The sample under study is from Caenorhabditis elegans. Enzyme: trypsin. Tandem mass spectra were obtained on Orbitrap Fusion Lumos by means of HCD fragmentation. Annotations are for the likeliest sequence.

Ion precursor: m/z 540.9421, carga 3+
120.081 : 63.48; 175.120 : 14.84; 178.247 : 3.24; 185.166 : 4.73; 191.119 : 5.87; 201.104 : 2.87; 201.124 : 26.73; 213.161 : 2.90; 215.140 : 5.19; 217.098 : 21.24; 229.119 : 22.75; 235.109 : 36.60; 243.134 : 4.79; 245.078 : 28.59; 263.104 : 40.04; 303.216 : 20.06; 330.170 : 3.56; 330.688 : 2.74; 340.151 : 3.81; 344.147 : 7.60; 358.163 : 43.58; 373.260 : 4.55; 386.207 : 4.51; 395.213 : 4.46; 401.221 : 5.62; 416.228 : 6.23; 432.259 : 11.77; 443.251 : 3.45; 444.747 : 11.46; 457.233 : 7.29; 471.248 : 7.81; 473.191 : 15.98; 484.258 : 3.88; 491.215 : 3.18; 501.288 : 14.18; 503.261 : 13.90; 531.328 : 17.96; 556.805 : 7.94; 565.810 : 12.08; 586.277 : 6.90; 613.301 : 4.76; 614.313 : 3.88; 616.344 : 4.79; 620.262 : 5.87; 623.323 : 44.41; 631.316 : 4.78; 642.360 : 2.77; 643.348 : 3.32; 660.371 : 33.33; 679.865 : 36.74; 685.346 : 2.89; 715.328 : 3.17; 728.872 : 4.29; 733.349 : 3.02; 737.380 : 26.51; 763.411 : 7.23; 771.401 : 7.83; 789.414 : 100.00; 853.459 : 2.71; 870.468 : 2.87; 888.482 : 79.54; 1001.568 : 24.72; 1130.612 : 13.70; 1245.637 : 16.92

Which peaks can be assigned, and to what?
* 175.120 = y1
* 303.216 = y2
* 432.259 = y3
* 531.328 = y4
* 660.371 = y5
* 330.688 = y5++
* 789.414 = y6
* 395.213 = y6++
* 888.482 = y7
* 444.747 = y7++
* 1001.568 = y8
* 501.288 = y8++
* 1130.612 = y9
* 565.810 = y9++
* 1245.637 = y10
* 623.323 = y10++
* 679.865 = y11++
* 737.380 = y12++
* 263.104 = b2
* 491.215 = b4
* 620.262 = b5
* 733.349 = b6
* 642.360 = y5-H2O
* 643.348 = y5-NH3
* 771.401 = y6-H2O
* 386.207 = y6-H2O++
* 870.468 = y7-H2O
* 556.805 = y9-H2O++
* 614.313 = y10-H2O++
* 728.872 = y12-NH3++
* 715.328 = b6-H2O
* 235.109 = a2
* 185.166 = LV-CO internal
* 201.124 = DI-CO internal
* 213.161 = LV internal
* 215.140 = EL-CO internal
* 229.119 = DI internal
* 243.134 = EL internal
* 245.078 = DE internal
* 340.151 = IDE-H2O internal
* 344.147 = DID internal
* 358.163 = IDE internal
* 457.233 = DELV internal
* 471.248 = IDEL internal
* 473.191 = DIDE internal
* 120.081 = Imm-F

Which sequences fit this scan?
FDIDELVEEVEKR
Assignment confidence: 99%

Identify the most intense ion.
The peak at m/z 789.414 belongs to y6, i.e. the last 6 residues (EEVEKR), charge 1+.

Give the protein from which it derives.
Probable clathrin heavy chain 1 (chc-1, P34574), residues 842 to 854.